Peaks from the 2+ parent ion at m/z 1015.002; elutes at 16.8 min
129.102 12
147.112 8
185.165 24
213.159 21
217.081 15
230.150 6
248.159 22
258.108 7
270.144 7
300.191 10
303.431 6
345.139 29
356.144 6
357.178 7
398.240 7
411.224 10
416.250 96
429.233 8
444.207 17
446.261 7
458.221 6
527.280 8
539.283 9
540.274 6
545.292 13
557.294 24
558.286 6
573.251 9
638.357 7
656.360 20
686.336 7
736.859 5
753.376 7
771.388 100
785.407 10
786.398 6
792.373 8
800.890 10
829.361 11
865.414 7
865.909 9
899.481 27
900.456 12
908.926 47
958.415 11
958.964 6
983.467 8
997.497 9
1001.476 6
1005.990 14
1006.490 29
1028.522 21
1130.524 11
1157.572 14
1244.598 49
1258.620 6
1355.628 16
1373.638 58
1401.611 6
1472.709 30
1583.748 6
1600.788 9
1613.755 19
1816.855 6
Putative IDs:
  LVSEQVESEEKPEEPATK 0.99
Calculated monoisotopic mass: 2027.9899 Da
Intensity explained: 88%
Bond coverage: 14 of 17
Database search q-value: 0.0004
Specificity: one end was not made by the enzyme
Order not shown by the fragments: L1-V2, P12-E13, P15-A16
Explained peaks: [(147.112, "y1"), (248.159, "y2"), (416.250, "y4"), (545.292, "y5"), (771.388, "y7"), (899.481, "y8"), (1028.522, "y9"), (1157.572, "y10"), (1244.598, "y11"), (1373.638, "y12"), (1472.709, "y13"), (736.859, "y13++"), (800.890, "y14++"), (865.414, "y15++"), (1816.855, "y16"), (908.926, "y16++"), (213.159, "b2"), (300.191, "b3"), (429.233, "b4"), (557.294, "b5"), (656.360, "b6"), (785.407, "b7"), (1001.476, "b9"), (1130.524, "b10"), (1258.620, "b11"), (1613.755, "b14"), (129.102, "y1-H2O"), (230.150, "y2-H2O"), (398.240, "y4-H2O"), (527.280, "y5-H2O"), (753.376, "y7-H2O"), (1355.628, "y12-H2O"), (1583.748, "y14-NH3"), (792.373, "y14-NH3++"), (411.224, "b4-H2O"), (539.283, "b5-H2O"), (983.467, "b9-H2O"), (185.165, "a2"), (1005.990, "precursor-H2O++"), (1006.490, "precursor-NH3++"), (217.081, "internal-SE"), (258.108, "internal-EQ"), (270.144, "internal-PAT"), (345.139, "internal-SEQ"), (356.144, "internal-PEE"), (357.178, "internal-EQV"), (444.207, "internal-VSEQ"), (865.909, "y15++ isotope")]

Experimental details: Peptides were generated by digestion with trypsin. Fragmentation: HCD.